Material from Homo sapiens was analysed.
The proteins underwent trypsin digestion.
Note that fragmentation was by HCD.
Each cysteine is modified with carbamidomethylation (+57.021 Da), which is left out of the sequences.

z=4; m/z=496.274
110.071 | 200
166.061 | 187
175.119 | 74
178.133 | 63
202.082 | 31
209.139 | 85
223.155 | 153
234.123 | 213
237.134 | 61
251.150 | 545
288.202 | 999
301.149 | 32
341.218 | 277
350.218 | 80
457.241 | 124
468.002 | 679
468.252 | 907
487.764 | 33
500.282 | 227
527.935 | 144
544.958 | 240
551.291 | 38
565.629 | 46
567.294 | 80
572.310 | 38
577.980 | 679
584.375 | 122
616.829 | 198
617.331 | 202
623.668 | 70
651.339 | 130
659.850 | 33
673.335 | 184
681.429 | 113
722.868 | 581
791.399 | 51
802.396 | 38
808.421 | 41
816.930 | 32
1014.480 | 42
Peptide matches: {"LHVSNIPFRFRDPDLR": "99%"}
Modified residues: none
Elemental formula: C90H140N28O23
Explained intensity: 67%
Backbone bonds with an ion: 8 of 15
Observed mass: 1981.067 Da
Stretches of unproven order: S4-N5, P7-D12, P13-D14
Peak labels: imm. H 110.071 | y1 175.119 | internal SN 202.082 | internal HV-CO 209.139 | a2 223.155 | internal HV 237.134 | b2 251.150 | y2 288.202 | internal VSN 301.149 | b3 350.218 | y15^4+ 468.002 | y15^4+ isotope 468.252 | y4 500.282 | y13^3+ 544.958 | b5 551.291 | b14^3+ 565.629 | y14^3+ 577.980 | y15^3+ 623.668 | y10-NH3^2+ 651.339 | y10^2+ 659.850 | y13-NH3^2+ 808.421 | y13^2+ 816.930